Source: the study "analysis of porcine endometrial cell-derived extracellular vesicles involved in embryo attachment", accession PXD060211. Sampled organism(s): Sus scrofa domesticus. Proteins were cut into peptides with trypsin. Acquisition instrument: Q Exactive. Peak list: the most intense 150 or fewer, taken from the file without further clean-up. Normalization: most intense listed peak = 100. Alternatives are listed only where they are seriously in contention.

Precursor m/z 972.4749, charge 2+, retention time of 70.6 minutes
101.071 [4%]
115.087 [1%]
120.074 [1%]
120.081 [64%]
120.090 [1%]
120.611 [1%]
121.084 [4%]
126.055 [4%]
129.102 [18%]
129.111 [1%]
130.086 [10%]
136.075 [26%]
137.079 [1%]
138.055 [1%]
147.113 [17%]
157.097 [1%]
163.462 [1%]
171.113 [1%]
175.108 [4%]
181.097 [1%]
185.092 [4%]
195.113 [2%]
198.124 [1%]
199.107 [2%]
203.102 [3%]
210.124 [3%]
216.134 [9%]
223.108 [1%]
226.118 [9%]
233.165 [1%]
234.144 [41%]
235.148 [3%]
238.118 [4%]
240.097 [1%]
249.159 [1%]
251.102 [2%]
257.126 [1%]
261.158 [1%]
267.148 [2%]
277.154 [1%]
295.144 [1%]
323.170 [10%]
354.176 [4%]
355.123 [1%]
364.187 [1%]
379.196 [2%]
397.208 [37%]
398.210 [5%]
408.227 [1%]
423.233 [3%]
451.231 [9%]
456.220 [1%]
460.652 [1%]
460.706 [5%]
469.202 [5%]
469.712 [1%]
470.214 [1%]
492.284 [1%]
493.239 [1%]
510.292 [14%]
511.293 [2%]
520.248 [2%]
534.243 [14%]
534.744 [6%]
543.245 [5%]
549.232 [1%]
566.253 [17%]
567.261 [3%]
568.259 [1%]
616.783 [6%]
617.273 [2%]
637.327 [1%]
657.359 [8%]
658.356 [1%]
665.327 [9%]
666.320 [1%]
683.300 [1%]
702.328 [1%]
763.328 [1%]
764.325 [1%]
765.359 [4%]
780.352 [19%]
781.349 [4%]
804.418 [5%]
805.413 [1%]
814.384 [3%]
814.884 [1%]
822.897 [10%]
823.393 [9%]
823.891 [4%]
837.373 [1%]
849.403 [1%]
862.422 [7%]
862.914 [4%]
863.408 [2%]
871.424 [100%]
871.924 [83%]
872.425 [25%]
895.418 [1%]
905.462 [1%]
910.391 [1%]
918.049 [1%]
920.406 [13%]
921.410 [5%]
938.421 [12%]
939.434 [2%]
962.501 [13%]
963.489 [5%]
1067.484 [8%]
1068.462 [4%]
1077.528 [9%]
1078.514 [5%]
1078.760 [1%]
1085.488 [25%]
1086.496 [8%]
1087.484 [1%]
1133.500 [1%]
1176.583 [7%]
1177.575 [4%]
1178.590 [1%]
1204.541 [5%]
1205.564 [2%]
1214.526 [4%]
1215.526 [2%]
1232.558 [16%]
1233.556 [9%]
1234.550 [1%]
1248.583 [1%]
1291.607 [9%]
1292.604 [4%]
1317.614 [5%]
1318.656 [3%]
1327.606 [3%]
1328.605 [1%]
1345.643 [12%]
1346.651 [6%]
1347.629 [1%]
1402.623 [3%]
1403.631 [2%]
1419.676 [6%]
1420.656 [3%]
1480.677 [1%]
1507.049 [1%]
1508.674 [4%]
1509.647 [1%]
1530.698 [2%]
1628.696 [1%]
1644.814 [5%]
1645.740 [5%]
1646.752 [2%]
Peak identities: 101.071: imm. Q; 120.081: imm. F; 121.084: imm. F+i; 129.102: y1-H2O; 130.086: y1-NH3; 136.075: imm. Y; 137.079: imm. Y+i; 147.113: y1; 171.113: internal TP-CO; 175.108: a2; 181.097: internal TP-H2O; 185.092: b2-H2O; 195.113: internal PP; 198.124: internal PQ-CO; 199.107: internal TP; 203.102: b2; 216.134: y2-H2O; 223.108: internal YS-CO; 226.118: internal PQ; 233.165: internal FL-CO; 234.144: y2; 235.148: y2+i; 249.159: internal LY-CO; 251.102: internal YS; 257.126: internal QQ; 261.158: internal FL; 267.148: internal FF-CO; 277.154: internal LY; 295.144: internal FF; 323.170: internal PPQ; 354.176: internal PQQ; 364.187: internal LYS; 379.196: b4-H2O; 397.208: b4; 398.210: b4+i; 408.227: internal FFL; 451.231: internal PPQQ; 469.202: internal PQQD; 492.284: y4-H2O; 510.292: y4; 511.293: y4+i; 566.253: internal PPQQD; 567.261: internal PPQQD+i; 657.359: y5; 665.327: internal PPQQDV; 683.300: internal PQQDVD; 765.359: y13-H2O(2+); 814.384: y14-NH3(2+); 814.884: y14-NH3(2+)+i; 822.897: y14(2+); 823.393: y14(2+)+i; 823.891: y14(2+)+2i; 849.403: b8-H2O; 862.422: y15-H2O(2+); 871.424: y15(2+); 871.924: y15(2+)+i; 872.425: y15(2+)+2i; 962.501: y8; 1077.528: y9; 1176.583: y10; 1291.607: y11; 1292.604: y11+i; 1419.676: y12; 1530.698: b14-NH3
Possible identities:
- TTPPQQDVDGTFFLYSK (prob. 99%)
PTMs: none; Chemical formula: C89H130N20O29; Calculated monoisotopic mass: 1942.9313 Da; Error: +2.1 ppm; Bond coverage: 12 of 16; Order taken from the database: G10-F12, L14-Y15